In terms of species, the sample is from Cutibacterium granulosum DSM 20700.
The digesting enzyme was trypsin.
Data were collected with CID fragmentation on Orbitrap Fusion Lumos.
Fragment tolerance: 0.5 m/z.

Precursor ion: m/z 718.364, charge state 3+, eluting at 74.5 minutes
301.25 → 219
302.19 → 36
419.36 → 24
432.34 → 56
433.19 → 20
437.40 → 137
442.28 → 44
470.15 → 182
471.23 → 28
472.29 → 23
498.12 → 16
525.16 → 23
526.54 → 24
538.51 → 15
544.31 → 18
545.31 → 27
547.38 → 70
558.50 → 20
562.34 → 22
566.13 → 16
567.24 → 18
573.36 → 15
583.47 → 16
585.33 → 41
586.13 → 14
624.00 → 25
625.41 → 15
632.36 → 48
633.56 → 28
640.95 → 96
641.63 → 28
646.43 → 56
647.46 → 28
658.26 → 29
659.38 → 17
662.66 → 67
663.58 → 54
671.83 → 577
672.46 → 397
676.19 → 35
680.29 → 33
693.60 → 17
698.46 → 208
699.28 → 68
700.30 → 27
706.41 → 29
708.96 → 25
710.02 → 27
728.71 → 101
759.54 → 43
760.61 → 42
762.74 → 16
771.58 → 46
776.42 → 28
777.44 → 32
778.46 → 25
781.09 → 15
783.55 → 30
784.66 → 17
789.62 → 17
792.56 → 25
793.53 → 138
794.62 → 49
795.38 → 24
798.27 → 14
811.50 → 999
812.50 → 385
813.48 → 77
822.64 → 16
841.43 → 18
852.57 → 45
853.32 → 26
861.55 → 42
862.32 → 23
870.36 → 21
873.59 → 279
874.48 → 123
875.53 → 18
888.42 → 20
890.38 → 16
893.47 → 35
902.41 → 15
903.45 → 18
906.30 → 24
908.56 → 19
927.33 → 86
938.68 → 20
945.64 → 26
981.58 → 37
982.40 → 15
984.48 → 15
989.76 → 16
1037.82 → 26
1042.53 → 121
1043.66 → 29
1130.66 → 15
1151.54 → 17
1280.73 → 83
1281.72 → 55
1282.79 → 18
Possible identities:
1) N(deam)GIGELLIPENEPGSSIMPGK (0.95)
Modifications: deamidation on N1
Monoisotopic mass: 2152.0722 Da
Bonds covered: 7 of 20
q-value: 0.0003
Protein: Fumarate hydratase class II (fumC, U1FE75)
Position in protein: 306-326
Organism: Cutibacterium granulosum
Observed mass: 2152.070 Da
Residues whose order the peaks leave open: N1-L6, P9-E12, P13-S16, P19-K21
Fragment matches: 301.25: y3, 432.34: y4, 433.19: y4 iso1, 437.40: y9²⁺, 545.31: y5, 585.33: b6, 640.95: b12²⁺, 671.83: y13²⁺, 698.46: b7, 699.28: b7 iso1, 728.71: y14²⁺, 783.55: a8, 793.53: b8-H2O, 794.62: b8-H2O iso1, 811.50: b8, 812.50: b8 iso1, 861.55: b17²⁺, 873.59: y9, 874.48: y9 iso1, 927.33: b18²⁺, 1280.73: b12, 1281.72: b12 iso1